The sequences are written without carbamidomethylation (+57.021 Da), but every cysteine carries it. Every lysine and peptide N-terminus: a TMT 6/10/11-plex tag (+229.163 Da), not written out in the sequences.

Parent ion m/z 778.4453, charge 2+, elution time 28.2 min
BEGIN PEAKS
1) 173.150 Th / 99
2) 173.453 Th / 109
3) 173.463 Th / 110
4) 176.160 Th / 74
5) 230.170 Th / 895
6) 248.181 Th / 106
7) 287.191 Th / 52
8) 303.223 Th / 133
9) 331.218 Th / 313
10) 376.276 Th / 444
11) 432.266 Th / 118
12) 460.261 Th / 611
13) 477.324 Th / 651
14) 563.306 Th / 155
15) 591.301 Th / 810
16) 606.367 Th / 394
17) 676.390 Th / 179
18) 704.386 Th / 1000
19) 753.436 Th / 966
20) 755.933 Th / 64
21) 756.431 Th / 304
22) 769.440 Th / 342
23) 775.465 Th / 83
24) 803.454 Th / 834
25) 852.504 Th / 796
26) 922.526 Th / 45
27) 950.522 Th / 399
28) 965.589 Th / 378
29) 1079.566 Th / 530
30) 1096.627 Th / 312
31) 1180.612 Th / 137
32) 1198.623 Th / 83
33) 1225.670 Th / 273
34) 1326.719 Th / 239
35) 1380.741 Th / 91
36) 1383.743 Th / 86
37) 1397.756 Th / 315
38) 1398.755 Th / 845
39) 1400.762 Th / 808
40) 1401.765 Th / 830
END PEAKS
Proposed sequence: TEMIVFETK
Conf.: near certain, 99%
Modifications: only the fixed ones; Monoisotopic mass: 1554.8733 Da; Explained intensity: 71%; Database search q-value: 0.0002; Protein's organism: Homo sapiens; Measured neutral mass: 1554.876 Da; Residues whose order the peaks leave open: none
Fragment annotation: 704.39 -> b4, 753.44 -> y4, 230.17 -> whole tag, 803.45 -> b5, 591.30 -> b3, 852.50 -> y5, 477.32 -> y2, 460.26 -> b2, 1079.57 -> b7, 376.28 -> y1, 950.52 -> b6, 606.37 -> y3, 965.59 -> y6, 769.44 -> precursor-H2O^2, 331.22 -> b1, 1096.63 -> y7, 1225.67 -> y8, 676.39 -> a4, 563.31 -> a3, 1180.61 -> b8, 303.22 -> a1, 432.27 -> a2, 922.53 -> a6

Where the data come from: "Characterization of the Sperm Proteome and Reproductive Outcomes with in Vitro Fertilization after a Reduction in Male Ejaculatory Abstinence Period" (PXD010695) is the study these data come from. The specimen is from Homo sapiens. Recorded for this sample: material: sperm from semen; clinical group: normal. Enzyme: trypsin. Fragmentation: HCD; instrument: Orbitrap Fusion.